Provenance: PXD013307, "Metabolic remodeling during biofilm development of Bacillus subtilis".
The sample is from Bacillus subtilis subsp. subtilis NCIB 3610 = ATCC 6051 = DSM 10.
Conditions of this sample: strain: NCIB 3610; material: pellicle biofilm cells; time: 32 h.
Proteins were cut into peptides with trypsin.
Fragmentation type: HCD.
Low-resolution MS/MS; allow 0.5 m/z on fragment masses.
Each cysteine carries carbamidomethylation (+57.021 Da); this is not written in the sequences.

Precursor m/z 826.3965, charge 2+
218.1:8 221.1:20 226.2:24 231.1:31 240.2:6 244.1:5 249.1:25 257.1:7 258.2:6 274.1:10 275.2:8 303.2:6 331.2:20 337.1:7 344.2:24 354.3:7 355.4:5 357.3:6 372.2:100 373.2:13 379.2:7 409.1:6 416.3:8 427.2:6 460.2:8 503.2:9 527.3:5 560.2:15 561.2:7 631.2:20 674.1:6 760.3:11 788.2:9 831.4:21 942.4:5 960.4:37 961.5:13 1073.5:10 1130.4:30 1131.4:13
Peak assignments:
  372.2 y3 +PQK
  503.2 y4 +M
  560.2 y5 +G
  631.2 y6 +A
  760.3 y7 +E
  831.4 y8 +A
  416.3 y8++
  960.4 y9 +E
  1073.5 y10 +I
  1130.4 y11 +G
  249.1 b2 +FT
  257.1 y2-H2O
  354.3 y3-H2O
  942.4 y9-H2O
  231.1 b2-H2O
  344.2 b3-H2O
  674.1 b6-H2O
  221.1 a2
  373.2 y3 iso1
  961.5 y9 iso1
Potential peptides: {"FTLCGIEAEAGMPQK": 0.99}
Modified residues: only the fixed ones
Chemical formula: C71H114N18O23S2
Monoisotopic mass: 1650.7746 Da
Intensity explained: 71%
Backbone bonds with an ion: 10 of 14
Organism: Bacillus subtilis
Precursor neutral mass: 1650.778 Da
Order not fixed by the main ion series: F1-T2, L3-C4, P13-K15